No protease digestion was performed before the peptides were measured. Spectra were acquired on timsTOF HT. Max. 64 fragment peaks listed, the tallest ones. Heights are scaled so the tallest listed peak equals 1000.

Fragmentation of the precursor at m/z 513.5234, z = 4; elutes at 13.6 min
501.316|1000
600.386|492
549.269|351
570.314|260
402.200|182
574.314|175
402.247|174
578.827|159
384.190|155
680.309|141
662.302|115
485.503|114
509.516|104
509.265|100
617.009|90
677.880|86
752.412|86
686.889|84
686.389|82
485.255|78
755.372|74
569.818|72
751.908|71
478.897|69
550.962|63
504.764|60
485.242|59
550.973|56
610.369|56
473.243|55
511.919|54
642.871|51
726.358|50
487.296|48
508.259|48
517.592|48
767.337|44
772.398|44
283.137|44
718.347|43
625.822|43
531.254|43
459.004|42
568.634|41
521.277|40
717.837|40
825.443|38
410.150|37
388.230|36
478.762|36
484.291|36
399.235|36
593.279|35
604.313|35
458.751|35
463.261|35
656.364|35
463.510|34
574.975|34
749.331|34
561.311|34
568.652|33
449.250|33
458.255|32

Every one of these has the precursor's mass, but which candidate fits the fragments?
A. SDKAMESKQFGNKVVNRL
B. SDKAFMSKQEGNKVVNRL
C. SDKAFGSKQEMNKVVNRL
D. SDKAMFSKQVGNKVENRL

B
Series b and y, matched ions: 10 for A, 17 for B, 12 for C and 10 for D.

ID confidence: almost certain, 99%
Peaks accounted for: y3 at 402.247 | y4 at 501.316 | y5 at 600.386 | y10^2 at 578.827 | y11^2 at 642.871 | y12^2 at 686.389 | y13^2 at 751.908 | y14^2 at 825.443 | y15^3 at 574.314 | y16^3 at 617.009 | b4 at 402.200 | b5 at 549.269 | b6 at 680.309 | b7 at 767.337 | b12^2 at 662.302 | b13^2 at 726.358 | b14^3 at 517.592 | y4-17 at 484.291 | y10-18^2 at 569.818 | y10-17^2 at 570.314 | y12-17^2 at 677.880 | b4-18 at 384.190 | b5-18 at 531.254 | b7-18 at 749.331 | b13-17^2 at 717.837 | prec-17^4 at 509.265 | GNKV internal at 399.235 | prec-17^4 M+1 at 509.516 | y12^2 M+1 at 686.889 | y13^2 M+1 at 752.412